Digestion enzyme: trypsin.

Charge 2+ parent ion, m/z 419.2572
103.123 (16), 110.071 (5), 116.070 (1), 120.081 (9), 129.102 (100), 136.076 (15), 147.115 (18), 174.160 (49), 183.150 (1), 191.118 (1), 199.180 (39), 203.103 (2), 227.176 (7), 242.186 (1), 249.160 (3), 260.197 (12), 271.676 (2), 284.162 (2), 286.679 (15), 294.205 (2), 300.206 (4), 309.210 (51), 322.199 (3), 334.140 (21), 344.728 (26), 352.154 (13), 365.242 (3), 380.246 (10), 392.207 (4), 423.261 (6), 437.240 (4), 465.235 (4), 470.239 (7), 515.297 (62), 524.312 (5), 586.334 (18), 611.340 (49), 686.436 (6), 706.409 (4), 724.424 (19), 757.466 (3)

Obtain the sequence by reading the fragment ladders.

Precursor neutral mass is 836.500 Da (m/z 419.2572, charge state 2+).

y series, C-terminal end first, starting from the mass of water plus a proton (19.018):
y1 147.115: +128.097 = K
y2 260.197: +113.082 = L/I
y3 423.261: +163.064 = Y
y4 524.312: +101.051 = T
y5 611.340: +87.028 = S
y6 724.424: +113.084 = L/I
End of the y ladder to MH+: 113.08 = L/I

The matched peptide reads LLSTYIK and has a calculated mass of 836.501 Da. These steps cannot tell L from I.

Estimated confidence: firm, 99%
Fragment annotation:
ion	m/z
y1-18	129.102
immonium Y	136.076
y1	147.115
a2	199.180
b2	227.176
y2-18	242.186
y2	260.197
internal STY-18	334.140
internal STY	352.154
y3	423.261
internal LSTY	465.235
y4	524.312
y5	611.340
y6-18	706.409
y6	724.424